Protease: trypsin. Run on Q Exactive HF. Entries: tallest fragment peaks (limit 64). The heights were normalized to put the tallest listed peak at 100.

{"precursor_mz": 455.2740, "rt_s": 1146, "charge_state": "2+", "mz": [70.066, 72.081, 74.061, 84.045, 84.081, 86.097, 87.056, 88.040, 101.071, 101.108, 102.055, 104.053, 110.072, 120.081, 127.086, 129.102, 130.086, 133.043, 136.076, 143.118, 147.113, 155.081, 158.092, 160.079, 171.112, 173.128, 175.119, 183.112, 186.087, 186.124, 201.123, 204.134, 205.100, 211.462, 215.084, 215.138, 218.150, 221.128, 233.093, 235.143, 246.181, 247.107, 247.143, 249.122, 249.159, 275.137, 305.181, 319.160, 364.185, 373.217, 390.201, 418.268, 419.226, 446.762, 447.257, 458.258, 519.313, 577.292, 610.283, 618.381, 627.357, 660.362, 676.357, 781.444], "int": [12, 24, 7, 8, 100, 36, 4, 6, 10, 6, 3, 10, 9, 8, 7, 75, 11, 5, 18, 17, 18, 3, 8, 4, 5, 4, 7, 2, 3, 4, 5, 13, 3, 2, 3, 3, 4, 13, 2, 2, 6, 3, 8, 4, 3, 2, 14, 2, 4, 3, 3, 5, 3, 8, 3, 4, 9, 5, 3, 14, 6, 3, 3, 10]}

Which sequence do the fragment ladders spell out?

With a charge of 2+, the precursor at m/z 455.2740 amounts to 908.533 Da as a neutral molecule.

y series, read from the C-terminus, beginning at water plus a proton (19.018):
y1 147.113: +128.095 = K
y2 204.134: +57.021 = G
y3 305.181: +101.047 = T
y4 418.268: +113.087 = L/I
y5 519.313: +101.045 = T
y6 618.381: +99.068 = V
y7 781.444: +163.063 = Y
From the last y ion to the whole peptide (MH+): 128.10 = K

Matched peptide: KYVTLTGK. Calculated mass: 908.533 Da. Caveat: nothing in these steps tells L from I.

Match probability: 99%
Identified fragments:
* 72.081 = immonium V
* 74.061 = immonium T
* 84.081 = immonium K-NH3
* 86.097 = immonium L/I
* 101.108 = a1
* 129.102 = y1-H2O
* 130.086 = y1-NH3
* 136.076 = immonium Y
* 147.113 = y1
* 186.124 = y2-H2O
* 201.123 = y4-NH3^2
* 204.134 = y2
* 275.137 = b2-NH3
* 305.181 = y3
* 364.185 = int YVT
* 418.268 = y4
* 446.762 = prec-NH3^2
* 519.313 = y5
* 618.381 = y6
* 781.444 = y7